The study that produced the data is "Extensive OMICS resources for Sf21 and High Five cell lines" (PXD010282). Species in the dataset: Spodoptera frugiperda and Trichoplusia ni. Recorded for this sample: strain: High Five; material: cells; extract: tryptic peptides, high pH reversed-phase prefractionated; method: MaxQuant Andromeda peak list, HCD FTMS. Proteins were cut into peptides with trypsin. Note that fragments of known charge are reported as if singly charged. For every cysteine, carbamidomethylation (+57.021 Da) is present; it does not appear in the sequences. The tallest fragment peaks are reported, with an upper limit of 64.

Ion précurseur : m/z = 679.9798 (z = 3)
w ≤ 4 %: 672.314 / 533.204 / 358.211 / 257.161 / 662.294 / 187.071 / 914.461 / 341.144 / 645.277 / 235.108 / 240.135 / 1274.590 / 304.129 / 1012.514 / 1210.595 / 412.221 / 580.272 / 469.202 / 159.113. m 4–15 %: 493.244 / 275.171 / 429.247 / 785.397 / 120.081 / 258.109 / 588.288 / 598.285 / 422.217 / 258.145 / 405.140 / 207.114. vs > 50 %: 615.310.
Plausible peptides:
#1 FSSVDDIDM[+15.9949]NILCDHLK, good, 90%
Modified residues: oxidation on M9 | Calculated mass: 2036.9183 Da | Precursor mass error: -0.4 ppm | Bonds covered: 4 of 16 | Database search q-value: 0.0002 | Protein: Myb-binding protein 1A-like protein (LOC113502868, A0A7E5WJ99) | Residues: 865-881 | Stretches of unproven order: F1-S2, S3-I7, D8-I11, C13-K17
Peak labels: {"120.081": "immonium F", "207.114": "a2", "235.108": "b2", "304.129": "b3-H2O", "672.314": "y5", "785.397": "y6", "1210.595": "y10-CH4SO", "1274.590": "y10"}